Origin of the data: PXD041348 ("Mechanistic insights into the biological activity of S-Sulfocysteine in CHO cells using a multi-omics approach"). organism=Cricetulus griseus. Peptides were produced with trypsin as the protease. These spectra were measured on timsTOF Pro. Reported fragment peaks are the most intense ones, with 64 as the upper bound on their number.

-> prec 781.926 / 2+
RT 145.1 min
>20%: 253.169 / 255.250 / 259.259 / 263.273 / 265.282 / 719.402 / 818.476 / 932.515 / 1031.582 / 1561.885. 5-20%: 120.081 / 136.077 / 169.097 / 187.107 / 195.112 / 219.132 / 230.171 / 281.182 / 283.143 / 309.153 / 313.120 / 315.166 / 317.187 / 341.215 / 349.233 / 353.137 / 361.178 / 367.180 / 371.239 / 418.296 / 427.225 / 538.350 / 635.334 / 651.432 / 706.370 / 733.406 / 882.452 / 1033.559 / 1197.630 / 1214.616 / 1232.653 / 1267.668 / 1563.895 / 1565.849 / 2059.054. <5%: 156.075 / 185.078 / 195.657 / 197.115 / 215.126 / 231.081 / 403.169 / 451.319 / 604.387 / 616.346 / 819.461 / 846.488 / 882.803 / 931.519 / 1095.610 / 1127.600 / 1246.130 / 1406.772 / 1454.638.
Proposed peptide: [TMTpro]-IWDVNVNSVVN (0.99)
Modified residues: a TMTpro tag on the N-terminus
Calculated monoisotopic mass: 1561.8425 Da
Intensity explained: 17%
Specificity: one end was not made by the enzyme
Order not shown by the fragments: N7-S8, V9-N11
Fragment annotation: {"b1": 418.296, "b2": 604.387, "b3": 719.402, "b4": 818.476, "b5": 932.515, "b6": 1031.582, "b7-H2O": 1127.600, "b8": 1232.653}